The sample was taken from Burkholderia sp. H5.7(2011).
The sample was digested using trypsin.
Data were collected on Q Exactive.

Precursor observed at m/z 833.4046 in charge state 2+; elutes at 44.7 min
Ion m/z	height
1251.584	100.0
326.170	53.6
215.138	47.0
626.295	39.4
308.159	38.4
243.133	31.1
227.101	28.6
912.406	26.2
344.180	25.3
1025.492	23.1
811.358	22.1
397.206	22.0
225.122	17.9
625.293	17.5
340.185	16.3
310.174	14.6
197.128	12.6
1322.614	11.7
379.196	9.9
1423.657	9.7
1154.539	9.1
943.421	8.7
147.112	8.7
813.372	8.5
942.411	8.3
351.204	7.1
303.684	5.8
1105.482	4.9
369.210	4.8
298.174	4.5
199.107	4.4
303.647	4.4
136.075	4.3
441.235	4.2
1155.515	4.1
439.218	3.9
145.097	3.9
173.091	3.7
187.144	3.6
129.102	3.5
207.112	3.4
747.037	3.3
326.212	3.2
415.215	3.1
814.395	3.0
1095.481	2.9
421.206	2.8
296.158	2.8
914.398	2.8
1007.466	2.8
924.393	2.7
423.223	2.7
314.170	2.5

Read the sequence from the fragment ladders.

Precursor m/z 833.4046 at 2+ works out to 1664.795 Da neutral mass.

Reading the y ions from the C-terminus, with water plus a proton (19.018) as the start:
y1 147.112: +128.094 = K
y2 310.174: +163.062 = Y
y3 439.218: +129.044 = E
y4 625.293: +186.075 = W
y? 811.358: +186.065 = tentatively W, or A + D, or E + G, order unknown
y? 912.406: +101.048 = T
y? 1025.492: +113.086 = L/I
y? 1154.539: +129.047 = E
y? 1251.584: +97.045 = P
y? 1322.614: +71.030 = A
y? 1423.657: +101.043 = T
From the last y ion to the whole peptide (MH+): 242.14 = tentatively E + L/I, or K + N, order unknown

For the b series, read from the N-terminus and start from a proton (1.007):
b2 243.133: +242.126 = tentatively E + L/I, or K + N, order unknown
b3 344.180: +101.047 = T
b4 415.215: +71.035 = A

What the steps support is <242.126>TAPELT<186.065>WEYK; they leave the rest open. Each L may be isoleucine.

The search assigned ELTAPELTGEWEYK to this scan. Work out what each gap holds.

EL accounts for the 242.126 gap (calc. 242.127).
GE accounts for the 186.065 gap (calc. 186.064).
The peptide's calculated mass is 1664.793 Da.

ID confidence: 0.99
Fragment annotation: {"129.10": "y1-H2O", "136.08": "Imm-Y", "145.10": "int(TA-CO)", "147.11": "y1", "173.09": "int(TA)", "199.11": "int(PE-CO)", "215.14": "a2", "225.12": "b2-H2O", "227.10": "int(PE)", "243.13": "b2", "310.17": "y2", "326.17": "b3-H2O", "340.19": "int(PEL)", "344.18": "b3", "397.21": "b4-H2O", "415.22": "b4", "421.21": "y3-H2O", "439.22": "y3", "441.24": "int(PELT)", "625.29": "y4", "626.30": "y10²⁺", "811.36": "y6", "912.41": "y7", "1007.47": "y8-H2O", "1025.49": "y8", "1154.54": "y9", "1251.58": "y10", "1322.61": "y11", "1423.66": "y12"}